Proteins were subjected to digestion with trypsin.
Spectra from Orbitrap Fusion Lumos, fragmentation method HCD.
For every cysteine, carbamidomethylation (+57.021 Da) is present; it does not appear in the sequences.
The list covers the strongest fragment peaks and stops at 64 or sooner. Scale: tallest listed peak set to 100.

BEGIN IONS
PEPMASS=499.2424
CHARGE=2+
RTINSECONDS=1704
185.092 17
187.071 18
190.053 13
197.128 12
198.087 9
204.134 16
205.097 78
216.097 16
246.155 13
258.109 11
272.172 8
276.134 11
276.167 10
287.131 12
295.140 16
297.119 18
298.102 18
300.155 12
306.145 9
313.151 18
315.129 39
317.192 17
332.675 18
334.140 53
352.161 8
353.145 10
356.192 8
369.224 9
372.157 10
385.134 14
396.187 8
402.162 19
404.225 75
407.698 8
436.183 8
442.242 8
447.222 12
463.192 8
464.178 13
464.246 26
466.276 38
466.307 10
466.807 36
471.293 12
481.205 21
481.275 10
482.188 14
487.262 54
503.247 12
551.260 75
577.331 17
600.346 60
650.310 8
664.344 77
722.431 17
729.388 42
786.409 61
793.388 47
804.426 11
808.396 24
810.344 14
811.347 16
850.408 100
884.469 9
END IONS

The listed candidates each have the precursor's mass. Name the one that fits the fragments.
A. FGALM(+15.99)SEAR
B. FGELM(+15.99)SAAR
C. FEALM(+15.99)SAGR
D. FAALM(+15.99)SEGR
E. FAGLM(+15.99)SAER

B; FGELM(+15.99)SAAR. Matched b and y fragment ions: 5 for A, 12 for B, 1 for C, 1 for D and 2 for E.

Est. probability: 99%
Peak labels:
850.408 → y8
205.097 → b2
664.344 → y6
551.260 → y5
404.225 → y4
786.409 → y8-CH4SO
600.346 → y6-CH4SO
487.262 → y5-CH4SO
334.140 → b3
793.388 → y7
729.388 → y7-CH4SO
332.675 → y6(2+)
317.192 → y3
246.155 → y2
300.155 → int(GEL)
447.222 → b4
276.134 → y5(2+)
306.145 → a3